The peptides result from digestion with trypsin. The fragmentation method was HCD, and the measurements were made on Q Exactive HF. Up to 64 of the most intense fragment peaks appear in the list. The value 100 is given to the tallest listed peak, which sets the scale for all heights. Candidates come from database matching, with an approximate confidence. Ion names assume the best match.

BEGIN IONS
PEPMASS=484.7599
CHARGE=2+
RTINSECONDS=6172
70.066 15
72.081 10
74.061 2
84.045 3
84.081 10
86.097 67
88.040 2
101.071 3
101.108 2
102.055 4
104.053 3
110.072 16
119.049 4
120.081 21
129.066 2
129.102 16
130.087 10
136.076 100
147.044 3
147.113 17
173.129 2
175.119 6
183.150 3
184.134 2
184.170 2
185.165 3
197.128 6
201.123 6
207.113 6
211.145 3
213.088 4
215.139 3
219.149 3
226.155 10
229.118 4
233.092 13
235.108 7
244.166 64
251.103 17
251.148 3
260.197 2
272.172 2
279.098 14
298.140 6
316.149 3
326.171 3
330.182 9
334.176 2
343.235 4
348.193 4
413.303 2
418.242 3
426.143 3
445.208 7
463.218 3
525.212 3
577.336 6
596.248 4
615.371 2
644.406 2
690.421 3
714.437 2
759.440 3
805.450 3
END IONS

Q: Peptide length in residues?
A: Peptide length = 8 residues.

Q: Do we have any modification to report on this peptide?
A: None to report.

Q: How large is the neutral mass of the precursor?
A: It comes to 967.505 Da, via (m/z − 1.00728) × 2.

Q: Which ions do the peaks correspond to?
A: 147.11 = y_1 +K, 244.17 = y_2 +P, 343.24 = y_3 +V, 577.34 = y_5 +SF, 690.42 = y_6 +I, 805.45 = y_7 +D, 279.10 = b_2 +YD, 129.10 = y_1-H2O, 130.09 = y_1-NH3, 226.16 = y_2-H2O, 251.10 = a_2, 173.13 = internal IS-CO, 197.13 = internal VP, 201.12 = internal IS, 207.11 = internal SF-CO, 229.12 = internal DI, 235.11 = internal SF, 298.14 = internal DIS-H2O, 316.15 = internal DIS, 330.18 = internal ISF-H2O, 334.18 = internal SFV, 348.19 = internal ISF, 463.22 = internal DISF, 70.07 = imm(P), 72.08 = imm(V), 84.08 = imm(K-NH3), 86.10 = imm(L/I), 88.04 = imm(D), 101.11 = imm(K), 120.08 = imm(F), 136.08 = imm(Y)

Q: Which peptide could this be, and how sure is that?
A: YDISFVPK 0.99